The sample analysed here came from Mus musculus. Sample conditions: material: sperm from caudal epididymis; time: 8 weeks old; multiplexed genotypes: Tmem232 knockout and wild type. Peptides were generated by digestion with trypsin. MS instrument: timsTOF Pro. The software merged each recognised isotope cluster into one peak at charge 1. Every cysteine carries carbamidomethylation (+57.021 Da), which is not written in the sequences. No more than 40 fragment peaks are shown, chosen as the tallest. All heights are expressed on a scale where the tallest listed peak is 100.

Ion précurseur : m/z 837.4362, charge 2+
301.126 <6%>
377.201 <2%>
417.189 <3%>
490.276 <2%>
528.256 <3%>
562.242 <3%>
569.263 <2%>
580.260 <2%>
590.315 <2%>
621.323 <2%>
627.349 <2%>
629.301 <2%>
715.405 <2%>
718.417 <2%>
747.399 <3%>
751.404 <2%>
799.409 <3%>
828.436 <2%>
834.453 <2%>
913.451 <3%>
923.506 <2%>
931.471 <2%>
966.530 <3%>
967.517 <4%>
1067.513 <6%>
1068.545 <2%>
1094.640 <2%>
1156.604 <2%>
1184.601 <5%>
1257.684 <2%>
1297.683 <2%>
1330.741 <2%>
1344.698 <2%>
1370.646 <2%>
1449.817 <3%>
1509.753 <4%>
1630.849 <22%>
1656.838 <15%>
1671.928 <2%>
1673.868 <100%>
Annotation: y3+ +TEK = 377.20, y5+ +HI = 627.35, y8+ +EPL = 966.53, y9+ +K = 1094.64, y10+ +Y = 1257.68, y11+ +S = 1344.70, b5+ = 580.26, b10+ = 1184.60, b11+ +I = 1297.68, b5-H2O+ = 562.24, b13-H2O+ = 1509.75, a10+ = 1156.60, prec-H2O++ = 828.44
Call: SLESYKEPLHITEK
Conf.: 90%
PTMs: none | Elemental formula: C75H120N18O25 | Calculated mass: 1672.8672 Da | Explained intensity: 15% | Bonds covered: 7 of 13 | Protein: Tektin-1 (Tekt1, Q9DAJ2) | Location: 101-114 | Observed mass: 1672.858 Da